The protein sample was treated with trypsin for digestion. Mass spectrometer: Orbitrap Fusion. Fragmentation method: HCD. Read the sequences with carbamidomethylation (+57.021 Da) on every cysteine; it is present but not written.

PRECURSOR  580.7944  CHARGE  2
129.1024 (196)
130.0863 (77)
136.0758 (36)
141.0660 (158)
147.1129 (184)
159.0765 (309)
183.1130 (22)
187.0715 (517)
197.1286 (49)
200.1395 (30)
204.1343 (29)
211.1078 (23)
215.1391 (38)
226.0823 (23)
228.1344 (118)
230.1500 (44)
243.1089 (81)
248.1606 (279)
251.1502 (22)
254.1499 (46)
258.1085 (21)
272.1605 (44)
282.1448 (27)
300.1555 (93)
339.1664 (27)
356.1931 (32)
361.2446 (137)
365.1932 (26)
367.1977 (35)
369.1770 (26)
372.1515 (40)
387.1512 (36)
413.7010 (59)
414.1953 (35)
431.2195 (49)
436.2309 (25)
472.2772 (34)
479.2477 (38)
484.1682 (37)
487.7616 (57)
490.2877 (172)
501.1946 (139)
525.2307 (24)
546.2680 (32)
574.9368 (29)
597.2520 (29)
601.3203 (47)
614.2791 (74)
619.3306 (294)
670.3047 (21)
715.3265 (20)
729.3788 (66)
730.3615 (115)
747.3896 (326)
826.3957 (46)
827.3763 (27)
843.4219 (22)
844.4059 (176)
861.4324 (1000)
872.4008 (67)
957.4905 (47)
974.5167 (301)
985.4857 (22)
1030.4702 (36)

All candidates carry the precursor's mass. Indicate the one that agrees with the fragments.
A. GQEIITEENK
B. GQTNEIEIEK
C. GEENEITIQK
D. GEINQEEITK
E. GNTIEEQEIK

The answer is GEINQEEITK, option D. The number of matched b and y ions is 1 for A, 1 for B, 4 for C, 13 for D and 1 for E.

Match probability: 99%
Peak labels: 129.1024 (y1-H2O); 130.0863 (y1-NH3); 147.1129 (y1); 159.0765 (a2); 187.0715 (b2); 197.1286 (IT-H2O internal); 200.1395 (IN-CO internal); 215.1391 (IT internal); 228.1344 (IN internal); 230.1500 (y2-H2O); 243.1089 (NQ internal); 248.1606 (y2); 258.1085 (QE internal); 272.1605 (a3); 282.1448 (b3-H2O); 300.1555 (b3); 356.1931 (INQ internal); 361.2446 (y3); 365.1932 (y6-H2O++); 372.1515 (NQE internal); 387.1512 (QEE internal); 414.1953 (b4); 431.2195 (y7++); 472.2772 (y4-H2O); 479.2477 (y8-NH3++); 487.7616 (y8++); 490.2877 (y4); 501.1946 (NQEE internal); 525.2307 (b5-NH3); 601.3203 (y5-H2O); 619.3306 (y5); 729.3788 (y6-H2O); 730.3615 (y6-NH3); 747.3896 (y6); 843.4219 (y7-H2O); 844.4059 (y7-NH3); 861.4324 (y7); 957.4905 (y8-NH3); 974.5167 (y8)